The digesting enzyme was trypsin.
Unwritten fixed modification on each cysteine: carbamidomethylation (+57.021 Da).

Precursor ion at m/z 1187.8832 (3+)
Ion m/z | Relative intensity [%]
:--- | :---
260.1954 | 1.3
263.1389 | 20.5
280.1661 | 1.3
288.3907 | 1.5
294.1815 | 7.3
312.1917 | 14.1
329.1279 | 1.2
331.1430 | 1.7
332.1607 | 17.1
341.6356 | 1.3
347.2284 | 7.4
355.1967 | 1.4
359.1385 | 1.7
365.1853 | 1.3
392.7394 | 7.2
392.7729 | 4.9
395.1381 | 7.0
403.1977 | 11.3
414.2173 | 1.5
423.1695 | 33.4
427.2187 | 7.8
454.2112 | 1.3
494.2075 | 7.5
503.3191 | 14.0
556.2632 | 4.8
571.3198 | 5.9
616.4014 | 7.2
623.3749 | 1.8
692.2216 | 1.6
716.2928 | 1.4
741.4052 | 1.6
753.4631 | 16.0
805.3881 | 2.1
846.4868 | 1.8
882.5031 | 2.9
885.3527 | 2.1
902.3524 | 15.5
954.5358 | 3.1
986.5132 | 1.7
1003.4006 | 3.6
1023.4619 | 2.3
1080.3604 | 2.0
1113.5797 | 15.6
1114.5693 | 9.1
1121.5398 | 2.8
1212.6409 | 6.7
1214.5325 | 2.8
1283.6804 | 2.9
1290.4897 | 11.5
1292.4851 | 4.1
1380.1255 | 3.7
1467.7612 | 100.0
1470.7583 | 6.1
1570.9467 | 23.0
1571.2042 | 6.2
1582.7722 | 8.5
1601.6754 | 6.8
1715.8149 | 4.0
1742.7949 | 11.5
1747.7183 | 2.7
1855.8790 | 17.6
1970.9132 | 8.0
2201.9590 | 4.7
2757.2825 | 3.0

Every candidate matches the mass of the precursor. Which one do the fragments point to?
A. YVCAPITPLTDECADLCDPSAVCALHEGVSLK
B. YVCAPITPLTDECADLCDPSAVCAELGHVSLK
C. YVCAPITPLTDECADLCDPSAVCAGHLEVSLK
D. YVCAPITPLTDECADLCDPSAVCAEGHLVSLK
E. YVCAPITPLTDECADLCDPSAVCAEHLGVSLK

Answer: E, YVCAPITPLTDECADLCDPSAVCAEHLGVSLK.

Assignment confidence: very high
Labelled peaks: 260.20 y2 +LK, 347.23 y3 +S, 503.32 y5 +GV, 616.40 y6 +L, 753.46 y7 +H, 882.50 y8 +E, 1113.58 y10 +CA, 1212.64 y11 +V, 1283.68 y12 +A, 1467.76 y14 +PS, 1582.77 y15 +D, 1742.79 y16 +C, 1855.88 y17 +L, 1970.91 y18 +D, 2201.96 y20 +CA, 2757.28 y25, 263.14 b2 +YV, 423.17 b3 +C, 494.21 b4 +A, 805.39 b7 +PIT, 1214.53 y22-H2O++, 294.18 internal PIT-H2O, 312.19 internal PIT, 329.13 internal CAP, 331.14 internal VCA, 355.20 internal PSAV, 427.22 internal PLTD, 556.26 internal PLTDE, 623.37 internal PITPLT, 716.29 internal PLTDEC